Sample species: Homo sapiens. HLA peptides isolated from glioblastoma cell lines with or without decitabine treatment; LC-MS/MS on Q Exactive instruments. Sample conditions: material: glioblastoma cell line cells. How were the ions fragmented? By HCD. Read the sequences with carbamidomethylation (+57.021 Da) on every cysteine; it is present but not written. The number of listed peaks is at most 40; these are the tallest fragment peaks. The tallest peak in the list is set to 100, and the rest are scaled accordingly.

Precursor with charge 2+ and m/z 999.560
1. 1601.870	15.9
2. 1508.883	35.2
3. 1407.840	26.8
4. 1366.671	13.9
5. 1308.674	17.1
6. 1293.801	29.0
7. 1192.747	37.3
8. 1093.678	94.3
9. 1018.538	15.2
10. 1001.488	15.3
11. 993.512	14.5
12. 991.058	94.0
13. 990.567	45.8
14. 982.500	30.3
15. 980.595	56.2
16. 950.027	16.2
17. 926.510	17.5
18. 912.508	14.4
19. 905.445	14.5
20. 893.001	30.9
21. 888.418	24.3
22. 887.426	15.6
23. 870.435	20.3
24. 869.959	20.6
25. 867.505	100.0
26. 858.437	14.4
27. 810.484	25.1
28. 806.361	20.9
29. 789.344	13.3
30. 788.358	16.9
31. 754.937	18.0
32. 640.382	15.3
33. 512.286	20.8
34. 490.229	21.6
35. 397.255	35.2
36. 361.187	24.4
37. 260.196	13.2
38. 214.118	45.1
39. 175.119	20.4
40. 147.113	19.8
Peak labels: 147.113 = y1, 260.196 = y2, 397.255 = y3, 512.286 = y4, 640.382 = y5, 810.484 = y7, 867.505 = y8, 980.595 = y9, 1093.678 = y10, 1192.747 = y11, 1293.801 = y12, 1407.840 = y13, 1508.883 = y14, 754.937 = y14^2, 893.001 = y16^2, 950.027 = y17^2, 214.118 = b2, 361.187 = b3, 490.229 = b4, 806.361 = b7, 905.445 = b8, 1018.538 = b9, 1601.870 = b15, 869.959 = b16^2, 926.510 = b17^2, 788.358 = b7-H2O, 789.344 = b7-NH3, 887.426 = b8-H2O, 888.418 = b8-NH3, 1001.488 = b9-NH3, 990.567 = parent-H2O^2, 991.058 = parent-NH3^2
Likeliest peptide: VNFETNTVLLGGLKDHLK
Assignment confidence: firm
Formula: C90H148N24O27
Matched intensity: 87%
Bonds covered: 16 of 17
Protein: Glutamine--fructose-6-phosphate aminotransferase [isomerizing] 2 (GFPT2, O94808)
Location: 345-362
Taxon: Homo sapiens